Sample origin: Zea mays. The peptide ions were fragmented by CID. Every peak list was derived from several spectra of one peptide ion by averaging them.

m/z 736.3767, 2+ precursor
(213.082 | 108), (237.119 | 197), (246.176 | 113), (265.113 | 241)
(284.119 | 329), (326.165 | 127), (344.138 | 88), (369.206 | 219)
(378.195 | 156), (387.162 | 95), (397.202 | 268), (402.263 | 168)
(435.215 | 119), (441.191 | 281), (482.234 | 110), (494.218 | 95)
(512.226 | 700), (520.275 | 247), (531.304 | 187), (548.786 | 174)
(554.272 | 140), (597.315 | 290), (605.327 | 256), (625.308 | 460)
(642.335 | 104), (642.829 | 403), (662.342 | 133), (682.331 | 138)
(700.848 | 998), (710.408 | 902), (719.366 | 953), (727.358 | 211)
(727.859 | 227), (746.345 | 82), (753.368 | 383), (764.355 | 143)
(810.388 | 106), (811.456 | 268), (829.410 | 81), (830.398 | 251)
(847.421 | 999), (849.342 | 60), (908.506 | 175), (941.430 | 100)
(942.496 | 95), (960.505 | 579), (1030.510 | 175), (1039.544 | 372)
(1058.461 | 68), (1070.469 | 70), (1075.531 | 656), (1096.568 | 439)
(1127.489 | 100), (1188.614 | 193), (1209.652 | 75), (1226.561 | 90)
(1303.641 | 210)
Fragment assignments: 213.08 -> int PD; 246.18 -> y2; 284.12 -> b3; 326.17 -> int PDL; 344.14 -> int DLD; 369.21 -> a4; 397.20 -> b4; 402.26 -> y4; 441.19 -> int PDLD; 494.22 -> b5-H2O; 512.23 -> b5; 531.30 -> y5; 554.27 -> int PDLDI; 597.32 -> a6; 625.31 -> b6; 662.34 -> y6; 682.33 -> int PDLDIQ; 700.85 -> y13^2; 719.37 -> y7; 727.36 -> precursor-H2O^2; 727.86 -> precursor-NH3^2; 753.37 -> b7; 810.39 -> b8; 829.41 -> y8-H2O; 830.40 -> y8-NH3; 847.42 -> y8; 941.43 -> b9; 942.50 -> y9-H2O; 960.51 -> y9; 1070.47 -> b10; 1075.53 -> y10; 1127.49 -> b11; 1188.61 -> y11; 1226.56 -> b12; 1303.64 -> y12
Candidates, best first:
1. APDLDIQGMEGVVK - 0.99
Share of listed intensity explained: 68%